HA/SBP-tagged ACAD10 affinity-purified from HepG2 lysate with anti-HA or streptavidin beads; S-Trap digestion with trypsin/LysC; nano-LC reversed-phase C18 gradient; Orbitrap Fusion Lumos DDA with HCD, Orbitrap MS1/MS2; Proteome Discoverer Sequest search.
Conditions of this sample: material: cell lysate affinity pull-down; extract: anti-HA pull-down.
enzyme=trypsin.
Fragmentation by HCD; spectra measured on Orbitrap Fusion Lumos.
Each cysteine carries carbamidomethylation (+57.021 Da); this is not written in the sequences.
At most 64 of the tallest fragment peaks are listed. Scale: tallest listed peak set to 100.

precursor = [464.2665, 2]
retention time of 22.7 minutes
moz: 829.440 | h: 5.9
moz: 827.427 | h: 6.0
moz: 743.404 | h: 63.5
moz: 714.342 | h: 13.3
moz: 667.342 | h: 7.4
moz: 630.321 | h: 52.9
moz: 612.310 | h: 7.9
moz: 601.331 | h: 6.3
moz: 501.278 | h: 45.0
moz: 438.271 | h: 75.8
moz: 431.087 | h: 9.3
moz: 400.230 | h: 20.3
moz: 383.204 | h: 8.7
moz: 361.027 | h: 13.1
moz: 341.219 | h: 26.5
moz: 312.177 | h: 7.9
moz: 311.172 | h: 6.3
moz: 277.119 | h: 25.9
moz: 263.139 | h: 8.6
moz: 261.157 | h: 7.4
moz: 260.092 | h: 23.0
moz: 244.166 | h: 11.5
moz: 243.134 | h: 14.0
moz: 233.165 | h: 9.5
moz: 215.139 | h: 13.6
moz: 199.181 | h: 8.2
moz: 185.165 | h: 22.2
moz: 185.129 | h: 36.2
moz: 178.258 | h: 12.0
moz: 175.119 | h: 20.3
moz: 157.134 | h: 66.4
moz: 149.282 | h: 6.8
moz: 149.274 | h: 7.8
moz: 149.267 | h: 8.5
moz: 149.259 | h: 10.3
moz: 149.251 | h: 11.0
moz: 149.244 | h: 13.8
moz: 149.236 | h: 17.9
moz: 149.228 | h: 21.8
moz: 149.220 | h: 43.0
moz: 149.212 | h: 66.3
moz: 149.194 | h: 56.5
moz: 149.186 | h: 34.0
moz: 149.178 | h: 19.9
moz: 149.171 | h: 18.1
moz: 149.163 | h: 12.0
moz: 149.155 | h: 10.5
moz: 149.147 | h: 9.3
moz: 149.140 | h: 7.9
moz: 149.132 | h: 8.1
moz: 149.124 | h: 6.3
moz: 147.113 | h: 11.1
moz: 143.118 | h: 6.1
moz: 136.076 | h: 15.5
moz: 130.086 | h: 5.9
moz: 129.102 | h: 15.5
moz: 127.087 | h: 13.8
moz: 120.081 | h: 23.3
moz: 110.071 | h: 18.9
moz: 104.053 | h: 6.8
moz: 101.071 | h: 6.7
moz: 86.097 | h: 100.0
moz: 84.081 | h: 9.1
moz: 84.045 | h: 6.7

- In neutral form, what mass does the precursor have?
  Result 926.518 Da; calc: (m/z − 1.00728) × 2.

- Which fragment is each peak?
  86.097,immonium L/I
157.134,a(2)
743.404,y(6)
630.321,y(5)
501.278,y(4)
185.129,b(2)
400.230,y(3)
175.119,y(1)
383.204,y(3)-NH3
612.310,y(5)-H2O
101.071,immonium Q
84.045,immonium E-H2O

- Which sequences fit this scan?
  ALLETPQR
Probability: 0.99
Next best: -